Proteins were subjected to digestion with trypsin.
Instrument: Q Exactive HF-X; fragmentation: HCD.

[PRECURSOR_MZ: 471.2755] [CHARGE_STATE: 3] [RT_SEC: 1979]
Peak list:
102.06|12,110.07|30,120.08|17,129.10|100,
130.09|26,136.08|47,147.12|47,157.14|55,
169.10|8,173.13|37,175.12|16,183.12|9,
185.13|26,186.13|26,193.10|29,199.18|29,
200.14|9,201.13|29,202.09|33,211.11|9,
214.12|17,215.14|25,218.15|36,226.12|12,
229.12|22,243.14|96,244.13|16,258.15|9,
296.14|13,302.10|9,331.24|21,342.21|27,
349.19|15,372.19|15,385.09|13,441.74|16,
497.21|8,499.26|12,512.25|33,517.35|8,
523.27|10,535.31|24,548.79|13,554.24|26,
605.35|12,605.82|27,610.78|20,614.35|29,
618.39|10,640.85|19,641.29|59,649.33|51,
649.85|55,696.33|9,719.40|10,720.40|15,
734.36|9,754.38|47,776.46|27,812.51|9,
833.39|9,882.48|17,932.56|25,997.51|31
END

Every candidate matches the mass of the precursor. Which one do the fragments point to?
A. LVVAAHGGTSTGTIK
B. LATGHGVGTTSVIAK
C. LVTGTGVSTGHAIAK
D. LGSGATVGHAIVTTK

The answer is LATGHGVGTTSVIAK, option B. Per candidate, the matched b and y ions number 2 for A, 9 for B, 4 for C and 3 for D.

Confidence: 0.99
Explained peaks:
110.07,imm(H)
129.10,y1-H2O
130.09,y1-NH3
147.12,y1
157.14,a2
185.13,b2
200.14,y2-H2O
201.13,y2-NH3
214.12,internal GVG
218.15,y2
258.15,internal VGT
296.14,internal TGH
331.24,y3
517.35,y5
535.31,y11^2
605.35,y13-H2O^2
614.35,y13^2
618.39,y6
776.46,y8
932.56,y10
Likely also present: LSNVDKIEYSSR, 3+, precursor 470.92. Ions: y1 175.12, y3 349.19, y4 512.25, y6 754.38, y7 882.48, y8 997.51